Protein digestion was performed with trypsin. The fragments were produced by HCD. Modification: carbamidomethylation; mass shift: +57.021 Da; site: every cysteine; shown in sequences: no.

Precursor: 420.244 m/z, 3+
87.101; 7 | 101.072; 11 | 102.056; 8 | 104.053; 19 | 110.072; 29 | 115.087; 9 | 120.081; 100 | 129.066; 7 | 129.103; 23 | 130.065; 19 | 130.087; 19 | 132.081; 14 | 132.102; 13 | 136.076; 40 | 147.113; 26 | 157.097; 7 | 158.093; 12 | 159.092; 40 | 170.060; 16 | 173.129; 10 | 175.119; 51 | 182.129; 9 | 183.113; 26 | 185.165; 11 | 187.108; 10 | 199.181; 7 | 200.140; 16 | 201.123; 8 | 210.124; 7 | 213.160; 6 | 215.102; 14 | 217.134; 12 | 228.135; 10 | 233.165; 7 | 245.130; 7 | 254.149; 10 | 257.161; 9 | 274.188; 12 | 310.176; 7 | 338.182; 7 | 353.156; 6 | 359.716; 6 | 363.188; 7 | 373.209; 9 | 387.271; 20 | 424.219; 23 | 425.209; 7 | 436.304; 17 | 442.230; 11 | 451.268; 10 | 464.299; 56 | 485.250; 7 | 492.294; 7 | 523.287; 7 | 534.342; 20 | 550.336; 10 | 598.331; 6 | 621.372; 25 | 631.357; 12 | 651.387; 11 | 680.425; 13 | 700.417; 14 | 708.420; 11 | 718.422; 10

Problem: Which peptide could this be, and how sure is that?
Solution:
* QVVDVPSFIVR | 0.99

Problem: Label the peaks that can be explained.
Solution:
* 175.119 = y1
* 274.188 = y2
* 387.271 = y3
* 534.342 = y4
* 621.372 = y5
* 718.422 = y6
* 359.716 = y6^2+
* 228.135 = b2
* 442.230 = b4
* 158.093 = y1-NH3
* 257.161 = y2-NH3
* 700.417 = y6-H2O
* 210.124 = b2-H2O
* 310.176 = b3-NH3
* 424.219 = b4-H2O
* 523.287 = b5-H2O
* 101.072 = a1
* 200.140 = a2
* 120.081 = imm F

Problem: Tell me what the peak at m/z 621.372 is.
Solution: It is y5 at m/z 621.372: the last 5 residues (SFIVR), charge 1+.

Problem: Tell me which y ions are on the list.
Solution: y1, y2, y3, y4, y5 and y6.

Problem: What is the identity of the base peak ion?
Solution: Assignment for m/z 120.081: imm F, i.e. the immonium ion of phenylalanine.